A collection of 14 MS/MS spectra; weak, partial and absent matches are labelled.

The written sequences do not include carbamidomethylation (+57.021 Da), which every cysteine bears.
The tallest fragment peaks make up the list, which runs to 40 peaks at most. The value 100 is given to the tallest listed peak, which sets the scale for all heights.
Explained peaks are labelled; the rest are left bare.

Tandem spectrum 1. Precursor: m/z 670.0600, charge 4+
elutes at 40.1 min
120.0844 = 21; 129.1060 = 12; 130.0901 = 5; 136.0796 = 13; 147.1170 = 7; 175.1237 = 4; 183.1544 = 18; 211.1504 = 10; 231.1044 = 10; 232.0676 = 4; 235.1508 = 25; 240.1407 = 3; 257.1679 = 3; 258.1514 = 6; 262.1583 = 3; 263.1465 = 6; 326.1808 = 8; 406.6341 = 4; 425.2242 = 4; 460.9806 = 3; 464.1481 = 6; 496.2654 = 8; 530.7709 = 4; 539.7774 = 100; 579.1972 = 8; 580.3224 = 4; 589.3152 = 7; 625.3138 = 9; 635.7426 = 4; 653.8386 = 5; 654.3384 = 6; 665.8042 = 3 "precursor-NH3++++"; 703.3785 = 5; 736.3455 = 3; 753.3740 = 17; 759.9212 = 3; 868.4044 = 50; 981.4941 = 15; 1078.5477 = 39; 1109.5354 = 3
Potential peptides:
  (ac)-DGEDQTQDVELVETRPAGDGTFQK: less likely
  MAHVSSETQDVSPKDELTASEASTR as its M+1 isotope: less likely

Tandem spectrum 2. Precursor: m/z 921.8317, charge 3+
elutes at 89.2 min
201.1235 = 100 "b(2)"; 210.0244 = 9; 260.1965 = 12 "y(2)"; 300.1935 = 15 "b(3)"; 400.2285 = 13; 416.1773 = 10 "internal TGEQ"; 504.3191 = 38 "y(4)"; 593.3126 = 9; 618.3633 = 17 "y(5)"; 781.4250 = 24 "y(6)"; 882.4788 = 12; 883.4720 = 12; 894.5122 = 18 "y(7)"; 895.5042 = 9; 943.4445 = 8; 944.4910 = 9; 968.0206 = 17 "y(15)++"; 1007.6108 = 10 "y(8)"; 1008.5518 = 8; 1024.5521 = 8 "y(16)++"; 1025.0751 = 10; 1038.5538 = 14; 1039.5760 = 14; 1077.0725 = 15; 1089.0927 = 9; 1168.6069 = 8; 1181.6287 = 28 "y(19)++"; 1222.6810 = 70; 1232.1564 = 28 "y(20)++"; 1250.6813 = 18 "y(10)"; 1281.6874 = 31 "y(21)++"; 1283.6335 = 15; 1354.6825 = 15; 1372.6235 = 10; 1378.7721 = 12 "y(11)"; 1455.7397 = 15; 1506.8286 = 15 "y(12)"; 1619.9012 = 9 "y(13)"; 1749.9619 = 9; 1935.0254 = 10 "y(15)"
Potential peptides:
  TVVTGEQIWEIQKDQLLYNPFLK as its M+1 isotope: highly likely

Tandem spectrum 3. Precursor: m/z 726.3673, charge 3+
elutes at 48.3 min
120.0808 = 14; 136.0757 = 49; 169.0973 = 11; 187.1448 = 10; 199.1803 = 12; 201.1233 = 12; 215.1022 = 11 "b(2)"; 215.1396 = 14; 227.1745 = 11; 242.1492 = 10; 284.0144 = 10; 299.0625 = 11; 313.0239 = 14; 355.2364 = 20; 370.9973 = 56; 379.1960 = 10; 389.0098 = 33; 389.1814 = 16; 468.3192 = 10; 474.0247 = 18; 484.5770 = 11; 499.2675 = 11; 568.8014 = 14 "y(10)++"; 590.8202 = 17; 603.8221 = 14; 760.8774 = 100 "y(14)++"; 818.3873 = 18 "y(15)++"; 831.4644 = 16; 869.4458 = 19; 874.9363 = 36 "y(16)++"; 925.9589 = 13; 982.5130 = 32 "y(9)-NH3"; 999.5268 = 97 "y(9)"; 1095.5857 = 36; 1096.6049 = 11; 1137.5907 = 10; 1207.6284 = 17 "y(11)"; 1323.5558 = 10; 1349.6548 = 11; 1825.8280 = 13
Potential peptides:
  VDLTLDPDTAHPALMLSPDR: highly likely

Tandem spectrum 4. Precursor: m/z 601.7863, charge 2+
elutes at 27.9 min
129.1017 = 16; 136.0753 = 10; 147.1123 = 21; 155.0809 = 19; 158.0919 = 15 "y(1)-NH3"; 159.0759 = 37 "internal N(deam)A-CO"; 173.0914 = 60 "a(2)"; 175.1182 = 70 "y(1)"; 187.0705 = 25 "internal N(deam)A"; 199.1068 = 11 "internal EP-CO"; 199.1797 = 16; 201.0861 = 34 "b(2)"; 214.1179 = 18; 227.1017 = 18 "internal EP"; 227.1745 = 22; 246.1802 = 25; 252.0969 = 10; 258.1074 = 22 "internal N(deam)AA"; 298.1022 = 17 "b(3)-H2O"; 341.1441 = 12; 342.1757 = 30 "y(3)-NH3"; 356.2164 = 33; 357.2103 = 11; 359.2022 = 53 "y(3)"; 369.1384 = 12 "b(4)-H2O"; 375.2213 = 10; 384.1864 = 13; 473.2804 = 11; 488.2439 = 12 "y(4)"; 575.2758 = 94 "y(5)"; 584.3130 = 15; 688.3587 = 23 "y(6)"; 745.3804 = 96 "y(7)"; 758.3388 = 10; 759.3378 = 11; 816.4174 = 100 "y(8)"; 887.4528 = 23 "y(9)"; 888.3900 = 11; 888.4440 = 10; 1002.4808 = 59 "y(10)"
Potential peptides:
  AEN(deam)AAGISEPSR: almost certain

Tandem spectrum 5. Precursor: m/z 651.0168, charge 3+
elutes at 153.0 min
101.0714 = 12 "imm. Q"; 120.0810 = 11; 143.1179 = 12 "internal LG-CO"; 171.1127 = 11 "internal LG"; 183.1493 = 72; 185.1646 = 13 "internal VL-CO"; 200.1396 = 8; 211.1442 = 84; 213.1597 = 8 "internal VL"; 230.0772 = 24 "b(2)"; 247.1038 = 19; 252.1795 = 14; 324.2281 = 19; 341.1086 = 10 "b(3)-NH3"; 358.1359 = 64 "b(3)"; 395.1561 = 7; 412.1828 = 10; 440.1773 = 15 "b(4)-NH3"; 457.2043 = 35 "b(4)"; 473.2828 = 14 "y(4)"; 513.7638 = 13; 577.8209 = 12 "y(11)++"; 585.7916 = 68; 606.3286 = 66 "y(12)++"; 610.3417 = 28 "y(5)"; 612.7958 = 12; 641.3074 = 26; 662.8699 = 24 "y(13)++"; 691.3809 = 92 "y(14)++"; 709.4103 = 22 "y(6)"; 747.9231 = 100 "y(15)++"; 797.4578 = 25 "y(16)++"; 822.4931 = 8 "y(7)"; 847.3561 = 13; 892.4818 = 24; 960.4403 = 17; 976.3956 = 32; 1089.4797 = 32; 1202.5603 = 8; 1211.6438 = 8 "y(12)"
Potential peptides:
  NN(deam)QVLGIGSGSTIVHAVQR: about even
  N(deam)NQVLGIGSGSTIVHAVQR: less likely

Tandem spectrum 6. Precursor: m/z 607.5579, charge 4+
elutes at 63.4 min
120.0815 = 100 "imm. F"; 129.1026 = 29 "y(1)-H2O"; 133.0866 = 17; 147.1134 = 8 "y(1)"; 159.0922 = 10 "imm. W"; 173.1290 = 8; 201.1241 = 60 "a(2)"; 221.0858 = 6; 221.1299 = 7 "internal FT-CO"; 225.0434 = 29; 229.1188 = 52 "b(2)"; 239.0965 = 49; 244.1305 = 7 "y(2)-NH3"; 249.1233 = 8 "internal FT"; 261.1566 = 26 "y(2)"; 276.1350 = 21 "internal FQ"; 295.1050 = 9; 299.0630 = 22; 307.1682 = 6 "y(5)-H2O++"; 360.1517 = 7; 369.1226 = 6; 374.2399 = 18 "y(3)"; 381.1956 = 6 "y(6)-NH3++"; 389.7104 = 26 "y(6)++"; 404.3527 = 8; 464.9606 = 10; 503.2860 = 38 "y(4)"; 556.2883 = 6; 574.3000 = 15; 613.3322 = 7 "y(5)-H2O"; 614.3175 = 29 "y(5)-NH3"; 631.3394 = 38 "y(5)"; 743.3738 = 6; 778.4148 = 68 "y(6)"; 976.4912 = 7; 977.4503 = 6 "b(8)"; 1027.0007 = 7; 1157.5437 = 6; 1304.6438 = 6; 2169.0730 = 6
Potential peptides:
  VEFTEEEIKTWGTVFQELNK: highly likely

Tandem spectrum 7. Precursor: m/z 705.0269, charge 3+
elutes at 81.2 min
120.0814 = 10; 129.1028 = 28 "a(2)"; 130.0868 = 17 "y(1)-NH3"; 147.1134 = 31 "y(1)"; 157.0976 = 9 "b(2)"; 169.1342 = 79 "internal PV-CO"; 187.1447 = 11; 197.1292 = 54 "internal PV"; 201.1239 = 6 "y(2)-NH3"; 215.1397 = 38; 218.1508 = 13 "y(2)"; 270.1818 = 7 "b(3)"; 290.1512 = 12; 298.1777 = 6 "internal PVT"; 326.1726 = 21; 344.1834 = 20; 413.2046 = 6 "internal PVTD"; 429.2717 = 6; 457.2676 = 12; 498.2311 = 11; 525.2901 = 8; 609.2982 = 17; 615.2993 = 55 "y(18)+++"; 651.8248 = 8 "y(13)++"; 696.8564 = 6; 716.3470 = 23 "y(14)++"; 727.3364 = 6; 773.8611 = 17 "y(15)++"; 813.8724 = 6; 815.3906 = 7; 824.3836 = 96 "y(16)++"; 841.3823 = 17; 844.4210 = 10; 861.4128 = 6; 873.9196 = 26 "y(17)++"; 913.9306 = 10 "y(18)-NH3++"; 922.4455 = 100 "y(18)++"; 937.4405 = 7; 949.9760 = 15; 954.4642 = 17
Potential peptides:
  VGIPVTDEN(deam)GNRLGESANAAK: more likely than not
  VGIPVTDENGN(deam)RLGESANAAK: less likely
  VGIPVTDENGNRLGESAN(deam)AAK: less likely

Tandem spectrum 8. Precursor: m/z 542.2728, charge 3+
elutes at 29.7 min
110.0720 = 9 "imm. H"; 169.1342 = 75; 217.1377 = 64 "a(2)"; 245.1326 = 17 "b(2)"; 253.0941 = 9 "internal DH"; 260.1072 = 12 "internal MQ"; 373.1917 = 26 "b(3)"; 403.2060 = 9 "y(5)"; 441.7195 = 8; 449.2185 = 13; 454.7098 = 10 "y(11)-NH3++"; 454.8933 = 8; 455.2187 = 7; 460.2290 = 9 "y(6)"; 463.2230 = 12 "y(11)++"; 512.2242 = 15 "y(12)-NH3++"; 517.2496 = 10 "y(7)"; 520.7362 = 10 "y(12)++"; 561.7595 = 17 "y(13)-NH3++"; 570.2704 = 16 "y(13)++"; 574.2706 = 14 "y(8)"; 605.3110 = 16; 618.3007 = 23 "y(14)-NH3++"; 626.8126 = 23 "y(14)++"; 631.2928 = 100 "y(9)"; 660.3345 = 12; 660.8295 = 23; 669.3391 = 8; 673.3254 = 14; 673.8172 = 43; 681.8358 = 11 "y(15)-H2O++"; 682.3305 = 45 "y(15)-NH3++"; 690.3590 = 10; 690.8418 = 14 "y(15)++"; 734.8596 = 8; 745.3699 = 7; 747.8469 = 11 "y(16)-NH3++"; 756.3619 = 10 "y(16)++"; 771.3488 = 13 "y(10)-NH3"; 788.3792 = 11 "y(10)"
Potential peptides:
  LMQLVDHR(cit)GGGGGGGGR: almost certain

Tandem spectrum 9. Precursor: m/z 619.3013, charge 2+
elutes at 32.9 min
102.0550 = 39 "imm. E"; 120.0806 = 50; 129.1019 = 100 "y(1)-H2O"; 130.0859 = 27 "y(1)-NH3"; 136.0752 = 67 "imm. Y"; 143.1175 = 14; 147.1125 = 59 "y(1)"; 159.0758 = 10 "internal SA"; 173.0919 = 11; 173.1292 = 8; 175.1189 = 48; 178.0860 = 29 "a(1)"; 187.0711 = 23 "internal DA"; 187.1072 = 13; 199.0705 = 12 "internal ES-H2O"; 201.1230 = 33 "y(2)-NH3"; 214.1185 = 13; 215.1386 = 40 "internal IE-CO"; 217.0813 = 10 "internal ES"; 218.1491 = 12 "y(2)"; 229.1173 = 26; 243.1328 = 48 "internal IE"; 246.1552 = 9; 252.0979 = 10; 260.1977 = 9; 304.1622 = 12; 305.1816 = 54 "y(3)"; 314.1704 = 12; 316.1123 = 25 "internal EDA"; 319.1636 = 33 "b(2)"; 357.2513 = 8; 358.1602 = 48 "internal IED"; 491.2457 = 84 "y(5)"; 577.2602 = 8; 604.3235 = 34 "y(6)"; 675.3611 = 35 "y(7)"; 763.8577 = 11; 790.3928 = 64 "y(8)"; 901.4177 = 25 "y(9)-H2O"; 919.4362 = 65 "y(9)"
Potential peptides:
  (ac)-YIEDAIGESAK: almost certain

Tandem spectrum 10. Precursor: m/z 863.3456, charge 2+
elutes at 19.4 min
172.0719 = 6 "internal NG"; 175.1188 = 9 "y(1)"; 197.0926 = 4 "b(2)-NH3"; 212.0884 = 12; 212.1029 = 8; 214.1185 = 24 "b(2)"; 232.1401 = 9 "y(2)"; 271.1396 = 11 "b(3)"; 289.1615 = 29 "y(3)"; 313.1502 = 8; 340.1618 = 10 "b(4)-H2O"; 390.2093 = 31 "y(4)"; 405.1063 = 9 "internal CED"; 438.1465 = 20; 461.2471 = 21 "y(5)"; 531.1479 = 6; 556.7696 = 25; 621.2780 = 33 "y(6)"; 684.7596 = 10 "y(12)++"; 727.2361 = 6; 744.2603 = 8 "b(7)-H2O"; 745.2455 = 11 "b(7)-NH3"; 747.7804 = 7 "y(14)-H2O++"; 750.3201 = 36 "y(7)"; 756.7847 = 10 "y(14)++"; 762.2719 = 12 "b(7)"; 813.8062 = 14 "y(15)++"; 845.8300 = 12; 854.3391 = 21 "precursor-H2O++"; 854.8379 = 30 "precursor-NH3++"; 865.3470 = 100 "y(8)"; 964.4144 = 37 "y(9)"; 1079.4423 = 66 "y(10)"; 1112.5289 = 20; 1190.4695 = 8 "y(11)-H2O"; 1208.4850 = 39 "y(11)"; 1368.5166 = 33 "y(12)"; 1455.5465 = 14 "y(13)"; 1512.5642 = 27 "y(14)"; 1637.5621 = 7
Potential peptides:
  VNGSCEDVDECATGGR: almost certain

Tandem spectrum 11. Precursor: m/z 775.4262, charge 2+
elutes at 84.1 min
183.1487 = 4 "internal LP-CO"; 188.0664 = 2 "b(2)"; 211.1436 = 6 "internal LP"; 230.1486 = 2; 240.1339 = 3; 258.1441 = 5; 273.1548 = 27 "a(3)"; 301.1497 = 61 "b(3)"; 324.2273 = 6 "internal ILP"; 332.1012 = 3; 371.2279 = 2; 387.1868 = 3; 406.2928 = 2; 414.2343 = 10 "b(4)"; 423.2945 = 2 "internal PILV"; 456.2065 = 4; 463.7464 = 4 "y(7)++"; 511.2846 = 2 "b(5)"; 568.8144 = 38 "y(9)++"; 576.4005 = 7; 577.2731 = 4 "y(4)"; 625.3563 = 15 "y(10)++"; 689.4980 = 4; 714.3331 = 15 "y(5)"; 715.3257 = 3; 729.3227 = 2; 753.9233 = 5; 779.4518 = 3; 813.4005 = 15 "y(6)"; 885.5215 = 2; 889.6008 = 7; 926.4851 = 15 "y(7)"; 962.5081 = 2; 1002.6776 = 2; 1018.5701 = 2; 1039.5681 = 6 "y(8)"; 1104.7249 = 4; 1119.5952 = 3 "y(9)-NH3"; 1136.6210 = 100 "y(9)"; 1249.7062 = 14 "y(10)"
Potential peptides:
  (carb)-SGILPILVHCLER: almost certain

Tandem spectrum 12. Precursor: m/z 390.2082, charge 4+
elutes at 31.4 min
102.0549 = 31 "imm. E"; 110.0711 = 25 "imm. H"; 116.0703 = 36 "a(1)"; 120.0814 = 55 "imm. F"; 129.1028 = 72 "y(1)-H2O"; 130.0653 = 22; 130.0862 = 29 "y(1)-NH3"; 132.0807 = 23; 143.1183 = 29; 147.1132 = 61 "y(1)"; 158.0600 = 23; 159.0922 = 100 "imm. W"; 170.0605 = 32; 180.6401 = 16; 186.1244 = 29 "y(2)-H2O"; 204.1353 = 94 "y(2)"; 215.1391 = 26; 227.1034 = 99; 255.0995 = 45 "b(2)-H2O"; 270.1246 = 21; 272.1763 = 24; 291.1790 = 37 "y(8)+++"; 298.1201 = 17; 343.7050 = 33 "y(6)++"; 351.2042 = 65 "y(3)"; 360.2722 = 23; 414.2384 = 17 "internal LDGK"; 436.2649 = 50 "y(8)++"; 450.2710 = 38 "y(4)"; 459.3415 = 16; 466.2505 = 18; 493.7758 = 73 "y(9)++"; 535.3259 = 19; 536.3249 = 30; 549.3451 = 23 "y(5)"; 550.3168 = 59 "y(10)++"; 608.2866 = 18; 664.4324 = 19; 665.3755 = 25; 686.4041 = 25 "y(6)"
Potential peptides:
  (ac)-TEWLDGKHVVFGK: almost certain

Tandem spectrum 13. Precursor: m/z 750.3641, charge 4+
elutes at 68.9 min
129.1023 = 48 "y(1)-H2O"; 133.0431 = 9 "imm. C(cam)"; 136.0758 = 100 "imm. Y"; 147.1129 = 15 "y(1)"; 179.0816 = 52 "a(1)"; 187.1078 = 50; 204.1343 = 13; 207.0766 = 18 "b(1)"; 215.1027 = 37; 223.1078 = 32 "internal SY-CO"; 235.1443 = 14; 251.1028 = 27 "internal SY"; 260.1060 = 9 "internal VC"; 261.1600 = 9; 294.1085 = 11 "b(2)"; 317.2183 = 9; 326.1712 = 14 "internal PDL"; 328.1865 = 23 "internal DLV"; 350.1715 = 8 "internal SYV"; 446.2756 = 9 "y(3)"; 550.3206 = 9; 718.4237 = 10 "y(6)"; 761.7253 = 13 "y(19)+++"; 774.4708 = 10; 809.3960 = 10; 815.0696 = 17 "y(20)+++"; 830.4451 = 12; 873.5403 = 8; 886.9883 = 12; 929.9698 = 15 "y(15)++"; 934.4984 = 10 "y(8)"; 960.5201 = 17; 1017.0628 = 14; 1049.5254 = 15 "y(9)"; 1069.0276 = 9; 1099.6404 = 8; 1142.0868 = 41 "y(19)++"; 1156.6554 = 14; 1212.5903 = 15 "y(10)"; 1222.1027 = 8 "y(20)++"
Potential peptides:
  (carb)-YSYVCPDLVKEFNKYDTDGSKWIK: highly likely

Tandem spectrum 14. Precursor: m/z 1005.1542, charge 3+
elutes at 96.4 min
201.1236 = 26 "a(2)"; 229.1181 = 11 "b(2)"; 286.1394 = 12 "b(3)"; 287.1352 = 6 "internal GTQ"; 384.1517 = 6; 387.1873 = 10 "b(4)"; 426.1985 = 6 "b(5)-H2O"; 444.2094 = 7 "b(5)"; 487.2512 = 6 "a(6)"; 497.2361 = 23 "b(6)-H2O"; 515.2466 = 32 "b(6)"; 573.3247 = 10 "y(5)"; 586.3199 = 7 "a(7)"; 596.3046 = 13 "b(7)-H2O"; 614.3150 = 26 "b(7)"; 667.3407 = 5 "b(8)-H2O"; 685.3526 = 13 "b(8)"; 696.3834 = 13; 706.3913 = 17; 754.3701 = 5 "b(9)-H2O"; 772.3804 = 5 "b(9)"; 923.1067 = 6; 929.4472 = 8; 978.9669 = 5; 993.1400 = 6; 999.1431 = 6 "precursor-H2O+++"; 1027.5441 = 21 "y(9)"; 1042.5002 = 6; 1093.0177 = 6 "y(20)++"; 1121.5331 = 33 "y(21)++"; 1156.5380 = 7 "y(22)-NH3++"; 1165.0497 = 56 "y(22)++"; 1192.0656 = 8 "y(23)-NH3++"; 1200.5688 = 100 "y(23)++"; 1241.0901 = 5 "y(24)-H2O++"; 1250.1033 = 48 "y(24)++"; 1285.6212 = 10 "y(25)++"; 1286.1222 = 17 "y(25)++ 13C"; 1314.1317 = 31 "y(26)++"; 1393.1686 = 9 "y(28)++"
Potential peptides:
  DLGTGAVASGTQEETSGPRGDPQQTPSLEK: highly likely

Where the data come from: Organism(s): Homo sapiens. The proteins had been digested by trypsin. The data were collected using HCD fragmentation.